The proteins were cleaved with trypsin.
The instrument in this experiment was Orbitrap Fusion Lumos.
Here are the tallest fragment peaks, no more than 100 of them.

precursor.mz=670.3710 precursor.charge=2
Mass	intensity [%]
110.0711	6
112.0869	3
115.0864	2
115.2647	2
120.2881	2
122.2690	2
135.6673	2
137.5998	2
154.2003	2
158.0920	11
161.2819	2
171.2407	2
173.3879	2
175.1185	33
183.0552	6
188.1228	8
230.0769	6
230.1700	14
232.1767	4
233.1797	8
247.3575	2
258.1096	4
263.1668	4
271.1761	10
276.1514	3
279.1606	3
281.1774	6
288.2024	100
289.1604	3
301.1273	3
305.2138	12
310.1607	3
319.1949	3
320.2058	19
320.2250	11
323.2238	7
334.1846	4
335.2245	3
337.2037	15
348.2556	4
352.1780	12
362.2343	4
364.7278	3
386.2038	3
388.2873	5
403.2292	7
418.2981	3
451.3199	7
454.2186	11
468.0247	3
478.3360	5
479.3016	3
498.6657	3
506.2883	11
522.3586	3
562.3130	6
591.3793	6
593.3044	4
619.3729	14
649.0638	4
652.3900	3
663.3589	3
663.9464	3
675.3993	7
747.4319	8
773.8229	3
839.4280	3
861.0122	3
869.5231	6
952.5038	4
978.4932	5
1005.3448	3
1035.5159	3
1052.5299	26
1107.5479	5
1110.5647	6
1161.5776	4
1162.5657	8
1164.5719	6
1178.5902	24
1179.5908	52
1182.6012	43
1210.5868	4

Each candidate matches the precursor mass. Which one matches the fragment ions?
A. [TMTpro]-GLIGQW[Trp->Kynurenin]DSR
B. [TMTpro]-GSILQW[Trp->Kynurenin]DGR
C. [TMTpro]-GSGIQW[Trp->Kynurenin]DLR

Answer: C
Totals of matched b and y ions: 3 for A, 3 for B and 10 for C.

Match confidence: 90%
Peak annotations: 112.09 imm. R-NH3, 158.09 y1-NH3, 175.12 y1, 271.18 y2-NH3, 288.20 y2, 305.21 intact tag, 352.18 y5-H2O++, 362.23 b1, 386.20 y3-NH3, 403.23 y3, 506.29 b3, 591.38 a4, 593.30 y4, 619.37 b4, 747.43 b5, 978.49 y8, 1052.53 b7